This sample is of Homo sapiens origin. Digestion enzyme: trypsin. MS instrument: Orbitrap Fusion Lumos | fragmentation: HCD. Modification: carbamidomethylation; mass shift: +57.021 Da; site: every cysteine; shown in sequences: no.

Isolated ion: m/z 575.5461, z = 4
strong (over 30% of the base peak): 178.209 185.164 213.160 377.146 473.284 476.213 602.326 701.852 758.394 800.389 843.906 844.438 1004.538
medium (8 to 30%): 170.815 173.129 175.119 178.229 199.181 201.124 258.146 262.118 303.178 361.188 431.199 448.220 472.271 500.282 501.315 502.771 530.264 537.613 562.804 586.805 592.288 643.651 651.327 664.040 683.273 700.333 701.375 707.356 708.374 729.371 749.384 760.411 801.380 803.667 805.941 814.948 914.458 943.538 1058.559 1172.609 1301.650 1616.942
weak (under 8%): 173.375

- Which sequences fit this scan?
  ISGLK[GG]SGEGSQHPFGAMNIVR
Match confidence: 0.99

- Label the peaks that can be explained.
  {"a2": 173.129, "y1": 175.119, "b2": 201.124, "b3": 258.146, "internal SGLK[GG]": 500.282, "y4": 501.315, "y9^2+": 502.771, "y17^3+": 643.651, "y13^2+": 707.356, "y20^3+": 729.371, "y7": 760.411, "y15^2+": 800.389, "y16^2+": 843.906, "y9": 1004.538}

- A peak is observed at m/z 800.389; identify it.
  m/z 800.389: y15^2+, the last 15 residues (GEGSQHPFGAMNIVR), charge 2+.